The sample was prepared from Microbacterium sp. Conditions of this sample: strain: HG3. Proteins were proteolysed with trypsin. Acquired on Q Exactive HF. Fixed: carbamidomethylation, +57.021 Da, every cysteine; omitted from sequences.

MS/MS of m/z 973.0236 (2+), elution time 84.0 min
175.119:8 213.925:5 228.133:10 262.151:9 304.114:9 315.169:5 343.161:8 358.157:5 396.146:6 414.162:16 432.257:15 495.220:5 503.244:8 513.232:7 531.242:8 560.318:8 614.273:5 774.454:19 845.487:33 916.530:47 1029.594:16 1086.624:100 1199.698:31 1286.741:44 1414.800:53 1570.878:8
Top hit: STDAGVQSLGLAATIQGISR
Assignment confidence: 99%
Calculated mass: 1944.0276 Da; Mass error: +2.6 ppm; Bonds covered: 14 of 19; Observed mass: 1944.033 Da; Order taken from the database: S1-D3, G5-V6, T14-I15, G17-I18
Annotated peaks: 175.119 -> y1 +R; 262.151 -> y2 +S; 432.257 -> y4 +GI; 560.318 -> y5 +Q; 774.454 -> y7 +TI; 845.487 -> y8 +A; 916.530 -> y9 +A; 1029.594 -> y10 +L; 1086.624 -> y11 +G; 1199.698 -> y12 +L; 1286.741 -> y13 +S; 1414.800 -> y14 +Q; 1570.878 -> y16 +GV; 304.114 -> b3 +STD; 531.242 -> b6 +AGV; 414.162 -> b5-H2O; 513.232 -> b6-H2O; 503.244 -> a6; 228.133 -> internal VQ; 315.169 -> internal VQS; 343.161 -> internal DAGV